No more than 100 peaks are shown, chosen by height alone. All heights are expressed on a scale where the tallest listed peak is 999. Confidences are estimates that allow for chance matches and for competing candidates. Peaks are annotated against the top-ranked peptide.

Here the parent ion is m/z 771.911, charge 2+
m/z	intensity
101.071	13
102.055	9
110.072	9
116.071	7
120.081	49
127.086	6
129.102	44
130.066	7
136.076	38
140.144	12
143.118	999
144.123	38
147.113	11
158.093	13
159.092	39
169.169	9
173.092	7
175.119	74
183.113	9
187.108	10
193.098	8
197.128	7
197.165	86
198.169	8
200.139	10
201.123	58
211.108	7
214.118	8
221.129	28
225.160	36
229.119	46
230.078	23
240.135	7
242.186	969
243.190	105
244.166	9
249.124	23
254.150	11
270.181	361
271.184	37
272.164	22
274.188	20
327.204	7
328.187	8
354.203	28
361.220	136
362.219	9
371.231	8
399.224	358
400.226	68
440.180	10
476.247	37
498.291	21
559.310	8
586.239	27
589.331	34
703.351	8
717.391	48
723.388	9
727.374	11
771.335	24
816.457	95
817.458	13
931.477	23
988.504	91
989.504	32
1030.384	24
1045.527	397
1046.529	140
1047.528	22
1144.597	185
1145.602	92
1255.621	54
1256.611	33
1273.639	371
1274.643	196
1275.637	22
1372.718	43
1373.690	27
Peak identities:
175.119 y1 +R
274.188 y2 +V
361.220 y3 +S
476.247 y4 +D
589.331 y5 +L
717.391 y6 +Q
816.457 y7 +V
931.477 y8 +D
988.504 y9 +G
1045.527 y10 +G
1144.597 y11 +V
1273.639 y12 +E
1372.718 y13 +V
270.181 b2 +(cam)-LV
399.224 b3 +E
498.291 b4 +V
158.093 y1-17
1255.621 y12-18
143.118 a1
242.186 a2
371.231 a3
187.108 SV internal
201.123 VE-28 internal
211.108 VE-18 internal
214.118 VGG internal
229.119 VE internal
230.078 GGD internal
328.187 VEV internal
101.071 imm Q
102.055 imm E
144.123 a1 M+1
243.190 a2 M+1
271.184 b2 M+1
400.226 b3 M+1
817.458 y7 M+1
989.504 y9 M+1
1046.529 y10 M+1
1047.528 y10 M+2
1145.602 y11 M+1
1274.643 y12 M+1
1275.637 y12 M+2
Proposed sequence: (cam)-LVEVGGDVQLDSVR
Match probability: 0.80
Observed mass: 1541.807 Da

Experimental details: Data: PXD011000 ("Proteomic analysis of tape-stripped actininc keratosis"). The sample is from Homo sapiens. The study evaluates tape stripping of the stratum corneum as a non-invasive way to profile the skin proteome in actinic keratosis. Tape strips from lesional and normal skin of five patients were analysed by label-free LC-MS/MS, each in two technical replicate injections. Conditions of this sample: material: skin stratum corneum (tape strip); clinical group: actinic keratosis lesion. The sample was digested using trypsin. Recorded with HCD fragmentation (instrument: Q Exactive).